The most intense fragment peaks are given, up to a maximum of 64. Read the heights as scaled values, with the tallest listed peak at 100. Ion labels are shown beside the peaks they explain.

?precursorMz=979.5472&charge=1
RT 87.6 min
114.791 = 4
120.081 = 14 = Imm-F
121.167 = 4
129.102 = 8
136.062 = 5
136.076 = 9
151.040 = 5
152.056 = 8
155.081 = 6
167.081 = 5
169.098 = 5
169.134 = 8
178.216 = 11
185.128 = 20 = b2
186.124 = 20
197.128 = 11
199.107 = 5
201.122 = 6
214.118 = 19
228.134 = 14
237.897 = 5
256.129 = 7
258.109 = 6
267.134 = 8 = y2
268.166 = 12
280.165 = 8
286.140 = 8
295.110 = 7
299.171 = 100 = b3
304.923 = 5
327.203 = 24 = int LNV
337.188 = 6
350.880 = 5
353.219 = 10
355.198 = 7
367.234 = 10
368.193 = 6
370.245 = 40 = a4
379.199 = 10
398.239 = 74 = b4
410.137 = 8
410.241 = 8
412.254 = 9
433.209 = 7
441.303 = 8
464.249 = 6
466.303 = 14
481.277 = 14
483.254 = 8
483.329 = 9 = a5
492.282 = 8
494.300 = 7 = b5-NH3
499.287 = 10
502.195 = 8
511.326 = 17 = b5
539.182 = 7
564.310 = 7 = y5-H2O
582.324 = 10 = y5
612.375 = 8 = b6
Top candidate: ALNVLTTTF
Probability correct: 0.99
Runners-up: none
Formula: C45H74N10O14
Calculated mass: 978.5386 Da
Matched intensity: 47%
Protein match: Integrator complex assembly factor BRAT1 (BRAT1, Q6PJG6)
Stretches of unproven order: A1-L2, T8-F9

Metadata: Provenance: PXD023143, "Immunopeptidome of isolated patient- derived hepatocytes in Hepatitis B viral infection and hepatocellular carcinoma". Organism: Homo sapiens. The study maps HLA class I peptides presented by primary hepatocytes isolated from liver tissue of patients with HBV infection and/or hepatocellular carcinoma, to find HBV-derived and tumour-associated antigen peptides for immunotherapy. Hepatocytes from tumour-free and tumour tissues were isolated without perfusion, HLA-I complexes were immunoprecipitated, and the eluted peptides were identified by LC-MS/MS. Conditions of this sample: extract: HLA-I bound peptides (immunoprecipitation). Sample preparation did not include digestion with a protease. Instrument used: Orbitrap Fusion Lumos. Fragmentation used: HCD.